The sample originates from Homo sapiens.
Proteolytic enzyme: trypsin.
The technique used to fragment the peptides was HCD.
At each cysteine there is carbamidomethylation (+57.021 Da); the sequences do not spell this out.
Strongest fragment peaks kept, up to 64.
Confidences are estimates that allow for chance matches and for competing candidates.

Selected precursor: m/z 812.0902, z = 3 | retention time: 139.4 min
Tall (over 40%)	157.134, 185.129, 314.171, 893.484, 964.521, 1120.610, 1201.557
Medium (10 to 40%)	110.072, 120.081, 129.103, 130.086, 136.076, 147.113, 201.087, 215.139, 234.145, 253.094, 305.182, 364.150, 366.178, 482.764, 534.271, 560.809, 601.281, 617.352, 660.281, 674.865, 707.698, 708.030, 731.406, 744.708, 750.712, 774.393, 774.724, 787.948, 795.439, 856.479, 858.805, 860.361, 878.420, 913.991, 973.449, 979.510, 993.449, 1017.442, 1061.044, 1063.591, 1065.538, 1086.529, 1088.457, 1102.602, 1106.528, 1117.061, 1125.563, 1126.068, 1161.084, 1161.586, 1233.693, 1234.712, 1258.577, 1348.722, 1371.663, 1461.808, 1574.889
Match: IAEYMN[Deamidated]HLIDIGVAGFRIDASK (possible, 50%) or IAEYMN[Deamidated]HLIDIGVAGFRLDASK (possible, 50%)
Neutral mass: 2433.249 Da
Peak annotations (first sequence): 110.072 (immonium H), 120.081 (immonium F), 129.103 (y(1)-H2O), 130.086 (y(1)-NH3), 136.076 (immonium Y), 147.113 (y(1)), 157.134 (a(2)), 185.129 (b(2)), 201.087 (internal AE), 234.145 (y(2)), 253.094 (internal N[Deamidated]H), 305.182 (y(3)), 314.171 (b(3)), 364.150 (internal AEY), 366.178 (internal N[Deamidated]HL), 482.764 (y(9)(2+)), 560.809 (y(11)(2+)), 601.281 (b(10)(2+)), 617.352 (y(12)(2+)), 674.865 (y(13)(2+)), 707.698 (y(19)(3+)), 708.030 (y(19)(3+) iso1), 731.406 (y(14)(2+)), 750.712 (y(20)(3+)), 774.393 (y(21)(3+)), 774.724 (y(21)(3+) iso1), 787.948 (y(15)(2+)), 856.479 (y(16)(2+)), 860.361 (b(7)), 893.484 (y(8)), 913.991 (y(17)(2+)), 964.521 (y(9)), 973.449 (b(8)), 979.510 (y(18)(2+)), 1061.044 (y(19)(2+)), 1063.591 (y(10)), 1065.538 (b(19)(2+)), 1086.529 (b(9)), 1102.602 (y(11)-H2O), 1117.061 (y(20)-NH3(2+)), 1120.610 (y(11)), 1125.563 (y(20)(2+)), 1126.068 (y(20)(2+) iso1), 1161.084 (y(21)(2+)), 1161.586 (y(21)(2+) iso1), 1201.557 (b(10)), 1233.693 (y(12)), 1348.722 (y(13)), 1371.663 (b(12)), 1461.808 (y(14)), 1574.889 (y(15))